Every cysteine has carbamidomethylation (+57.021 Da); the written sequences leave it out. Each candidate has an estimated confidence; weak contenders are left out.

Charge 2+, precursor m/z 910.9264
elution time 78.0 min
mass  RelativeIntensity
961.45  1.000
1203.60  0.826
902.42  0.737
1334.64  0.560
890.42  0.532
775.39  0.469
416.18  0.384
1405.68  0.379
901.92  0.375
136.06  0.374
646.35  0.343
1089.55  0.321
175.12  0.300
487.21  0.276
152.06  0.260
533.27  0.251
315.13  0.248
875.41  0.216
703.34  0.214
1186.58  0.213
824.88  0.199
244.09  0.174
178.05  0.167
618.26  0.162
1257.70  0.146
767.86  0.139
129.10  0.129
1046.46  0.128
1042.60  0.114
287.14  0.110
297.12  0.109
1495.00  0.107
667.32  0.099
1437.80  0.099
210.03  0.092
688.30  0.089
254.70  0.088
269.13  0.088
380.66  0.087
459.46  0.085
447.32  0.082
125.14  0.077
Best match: ATNEAMNKADELTQER (confidence 0.99)
Molecular formula: C72H121N23O30S
Calculated mass: 1819.8370 Da
Intensity explained: 81%
Bond coverage: 13 of 15
Organism: Staphylococcus aureus
Peak assignments: 175.12: y1 | 533.27: y4 | 646.35: y5 | 775.39: y6 | 890.42: y7 | 961.45: y8 | 1089.55: y9 | 1203.60: y10 | 1334.64: y11 | 1405.68: y12 | 703.34: y12++ | 767.86: y13++ | 824.88: y14++ | 875.41: y15++ | 287.14: b3 | 416.18: b4 | 487.21: b5 | 618.26: b6 | 1046.46: b10 | 1186.58: y10-NH3 | 269.13: b3-H2O | 901.92: parent-H2O++ | 902.42: parent-NH3++ | 244.09: internal NE | 297.12: internal NEA-H2O | 315.13: internal NEA

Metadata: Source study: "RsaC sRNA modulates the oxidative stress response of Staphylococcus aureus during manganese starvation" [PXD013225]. Taxonomy: Staphylococcus aureus. Recorded for this sample: material: cytoplasmic proteins; method: label-free nanoLC-MS/MS. Digestion was done with trypsin.